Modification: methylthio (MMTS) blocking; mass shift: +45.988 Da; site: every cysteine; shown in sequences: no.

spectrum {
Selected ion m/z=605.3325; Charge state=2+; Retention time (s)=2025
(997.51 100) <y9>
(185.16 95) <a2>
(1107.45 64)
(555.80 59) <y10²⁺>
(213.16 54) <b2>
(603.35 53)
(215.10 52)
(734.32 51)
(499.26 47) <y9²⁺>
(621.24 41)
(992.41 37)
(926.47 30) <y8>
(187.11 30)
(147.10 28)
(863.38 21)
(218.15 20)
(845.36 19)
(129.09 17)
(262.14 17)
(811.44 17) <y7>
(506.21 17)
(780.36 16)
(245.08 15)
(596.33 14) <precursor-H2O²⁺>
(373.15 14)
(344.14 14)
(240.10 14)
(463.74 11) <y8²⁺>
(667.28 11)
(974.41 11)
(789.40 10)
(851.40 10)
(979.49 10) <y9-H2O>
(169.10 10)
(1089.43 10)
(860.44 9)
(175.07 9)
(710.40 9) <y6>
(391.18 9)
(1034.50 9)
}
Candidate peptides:
1. VLADTNHQIAK 99%
Modified residues: none
Chemical formula: C52H88N16O17
Bond coverage: 5 of 10
Protein match: thioredoxin-dependent peroxiredoxin (HPBE_LOCUS24496, A0A183GP77)
Protein's organism: Heligmosomoides polygyrus
Observed mass: 1208.650 Da
Termini: one end was not made by the enzyme
Order not shown by the fragments: N6-K11

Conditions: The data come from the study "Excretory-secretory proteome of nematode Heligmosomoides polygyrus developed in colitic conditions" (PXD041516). The sample derives from Heligmosomoides polygyrus bakeri. Sample details: material: excretory-secretory products; time: L4 stage (6 days post infection). The digest was prepared with trypsin. Which instrument? LTQ Orbitrap Elite.